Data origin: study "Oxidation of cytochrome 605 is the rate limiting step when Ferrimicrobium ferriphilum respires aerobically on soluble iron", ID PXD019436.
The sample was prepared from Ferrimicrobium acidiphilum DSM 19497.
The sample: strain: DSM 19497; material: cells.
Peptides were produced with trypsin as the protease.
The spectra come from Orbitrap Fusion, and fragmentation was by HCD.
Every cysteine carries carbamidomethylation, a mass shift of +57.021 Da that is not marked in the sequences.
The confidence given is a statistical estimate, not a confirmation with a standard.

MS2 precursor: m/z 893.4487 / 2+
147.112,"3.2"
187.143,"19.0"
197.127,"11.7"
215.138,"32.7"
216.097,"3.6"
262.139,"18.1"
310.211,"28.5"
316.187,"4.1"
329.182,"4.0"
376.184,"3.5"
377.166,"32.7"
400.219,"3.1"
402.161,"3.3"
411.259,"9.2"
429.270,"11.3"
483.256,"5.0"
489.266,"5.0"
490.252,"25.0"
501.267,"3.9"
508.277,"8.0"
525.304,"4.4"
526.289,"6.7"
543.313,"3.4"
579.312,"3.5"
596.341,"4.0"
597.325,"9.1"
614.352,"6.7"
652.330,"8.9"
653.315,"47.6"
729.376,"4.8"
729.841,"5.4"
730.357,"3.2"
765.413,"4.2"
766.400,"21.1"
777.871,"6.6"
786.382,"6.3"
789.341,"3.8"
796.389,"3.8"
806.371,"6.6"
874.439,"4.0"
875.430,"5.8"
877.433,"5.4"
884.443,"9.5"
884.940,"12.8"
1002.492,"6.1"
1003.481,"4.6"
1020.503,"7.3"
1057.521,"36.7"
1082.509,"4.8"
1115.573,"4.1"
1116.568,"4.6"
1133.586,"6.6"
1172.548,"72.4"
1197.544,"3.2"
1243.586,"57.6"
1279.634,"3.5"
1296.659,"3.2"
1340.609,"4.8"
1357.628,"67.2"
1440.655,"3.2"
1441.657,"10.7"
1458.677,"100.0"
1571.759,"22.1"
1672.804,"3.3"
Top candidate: LTITNADYQIYLN[Deamidated]DK
Match confidence: 99%
Modified residues: deamidation on N13 | Matched intensity: 91% | Cleavages seen: 13 of 14 | Source protein: D-alanyl-D-alanine carboxypeptidase (FEAC_08450, A0A0D8FWD0) | Protein's organism: Ferrimicrobium acidiphilum
Labelled peaks: 147.112 y1 | 187.143 a2 | 197.127 b2-H2O | 215.138 b2 | 216.097 int TN | 262.139 y2 | 310.211 b3-H2O | 316.187 int TIT | 329.182 int ITN | 377.166 y3 | 400.219 int ITNA | 402.161 int TNAD | 411.259 b4-H2O | 429.270 b4 | 490.252 y4 | 525.304 b5-H2O | 526.289 b5-NH3 | 543.313 b5 | 596.341 b6-H2O | 597.325 b6-NH3 | 614.352 b6 | 653.315 y5 | 729.376 b7 | 729.841 y12 2+ | 766.400 y6 | 777.871 y13-NH3 2+ | 786.382 y13 2+ | 874.439 b8-H2O | 877.433 y7-NH3 | 884.443 prec-H2O 2+ | 884.940 prec-NH3 2+ | 1002.492 b9-H2O | 1003.481 b9-NH3 | 1020.503 b9 | 1057.521 y8 | 1115.573 b10-H2O | 1116.568 b10-NH3 | 1133.586 b10 | 1172.548 y9 | 1243.586 y10 | 1279.634 b11-NH3 | 1296.659 b11 | 1340.609 y11-NH3 | 1357.628 y11 | 1440.655 y12-H2O | 1441.657 y12-NH3 | 1458.677 y12 | 1571.759 y13 | 1672.804 y14